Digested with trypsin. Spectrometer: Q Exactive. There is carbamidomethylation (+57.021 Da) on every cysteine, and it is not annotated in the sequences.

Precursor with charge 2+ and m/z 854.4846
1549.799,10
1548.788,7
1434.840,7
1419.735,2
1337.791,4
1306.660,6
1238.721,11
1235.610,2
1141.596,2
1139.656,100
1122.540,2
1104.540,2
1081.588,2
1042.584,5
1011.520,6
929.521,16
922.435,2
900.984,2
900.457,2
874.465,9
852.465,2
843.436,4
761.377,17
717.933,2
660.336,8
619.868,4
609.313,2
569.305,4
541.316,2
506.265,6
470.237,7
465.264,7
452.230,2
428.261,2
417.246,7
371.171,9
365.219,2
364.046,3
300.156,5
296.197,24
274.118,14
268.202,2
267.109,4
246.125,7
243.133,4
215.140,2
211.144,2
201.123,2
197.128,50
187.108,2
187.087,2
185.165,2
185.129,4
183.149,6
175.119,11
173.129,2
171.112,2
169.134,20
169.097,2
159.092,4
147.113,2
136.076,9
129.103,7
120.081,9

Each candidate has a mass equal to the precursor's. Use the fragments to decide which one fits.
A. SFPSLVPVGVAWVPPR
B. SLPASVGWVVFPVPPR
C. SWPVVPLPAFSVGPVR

C, sequence SWPVVPLPAFSVGPVR. Matched fragment ions of the b and y series: 1 for A, 2 for B and 14 for C.

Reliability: 99%
Peak assignments: 120.081 = F immonium, 159.092 = W immonium, 169.097 = internal PA, 169.134 = internal PV-CO, 175.119 = y1, 183.149 = internal PL-CO, 187.108 = internal SV, 197.128 = internal PV, 211.144 = internal PL, 246.125 = a2, 274.118 = b2, 296.197 = internal PVV, 371.171 = b3, 428.261 = y4, 452.230 = b4-H2O, 465.264 = y9++, 470.237 = b4, 541.316 = a5, 569.305 = b5, 619.868 = y12++, 717.933 = y14++, 929.521 = y9, 1139.656 = y11, 1238.721 = y12, 1337.791 = y13, 1434.840 = y14
Probable second peptide in the scan: ASETVRDYLSLALEHLTGADLER, charge 3, m/z 853.77; its peaks: 417.246 = y3, 761.377 = y7, 874.465 = y8, 1011.520 = y9, 1122.540 = b10, 1306.660 = b12, 1548.788 = b14